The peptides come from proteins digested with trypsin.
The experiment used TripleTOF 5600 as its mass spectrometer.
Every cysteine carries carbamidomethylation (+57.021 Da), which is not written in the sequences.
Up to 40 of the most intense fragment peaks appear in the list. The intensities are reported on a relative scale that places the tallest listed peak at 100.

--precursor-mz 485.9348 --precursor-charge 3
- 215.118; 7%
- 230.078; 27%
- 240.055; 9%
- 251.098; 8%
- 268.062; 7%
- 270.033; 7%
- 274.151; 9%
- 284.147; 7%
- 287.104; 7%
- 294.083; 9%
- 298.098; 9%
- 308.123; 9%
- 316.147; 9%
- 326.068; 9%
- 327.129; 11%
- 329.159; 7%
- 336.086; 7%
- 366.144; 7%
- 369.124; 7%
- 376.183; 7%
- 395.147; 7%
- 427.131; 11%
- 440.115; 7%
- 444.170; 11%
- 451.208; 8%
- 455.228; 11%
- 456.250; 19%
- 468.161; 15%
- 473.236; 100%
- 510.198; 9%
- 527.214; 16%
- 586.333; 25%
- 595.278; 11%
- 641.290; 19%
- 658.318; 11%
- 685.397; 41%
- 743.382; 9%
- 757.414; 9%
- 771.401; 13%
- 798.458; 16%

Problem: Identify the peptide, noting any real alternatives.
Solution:
  DNVDTLIVIPNDK [99%]

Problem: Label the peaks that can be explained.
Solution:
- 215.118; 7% [?]
- 230.078; 27% [b2]
- 240.055; 9% [?]
- 251.098; 8% [?]
- 268.062; 7% [?]
- 270.033; 7% [?]
- 274.151; 9% [?]
- 284.147; 7% [?]
- 287.104; 7% [?]
- 294.083; 9% [?]
- 298.098; 9% [?]
- 308.123; 9% [?]
- 316.147; 9% [?]
- 326.068; 9% [?]
- 327.129; 11% [internal-PND]
- 329.159; 7% [?]
- 336.086; 7% [?]
- 366.144; 7% [?]
- 369.124; 7% [?]
- 376.183; 7% [y3]
- 395.147; 7% [?]
- 427.131; 11% [?]
- 440.115; 7% [?]
- 444.170; 11% [b4]
- 451.208; 8% [?]
- 455.228; 11% [y4-H2O]
- 456.250; 19% [?]
- 468.161; 15% [?]
- 473.236; 100% [y4]
- 510.198; 9% [?]
- 527.214; 16% [b5-H2O]
- 586.333; 25% [?]
- 595.278; 11% [?]
- 641.290; 19% [b6-NH3]
- 658.318; 11% [?]
- 685.397; 41% [y6]
- 743.382; 9% [?]
- 757.414; 9% [?]
- 771.401; 13% [b7]
- 798.458; 16% [y7]

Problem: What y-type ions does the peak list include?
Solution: y3, y4, y6 and y7.

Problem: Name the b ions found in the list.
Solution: b2, b4 and b7.

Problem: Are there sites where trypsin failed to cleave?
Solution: Zero missed sites.

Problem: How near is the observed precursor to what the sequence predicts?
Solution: We calculate m/z 485.9278, so the error is +14.3 ppm.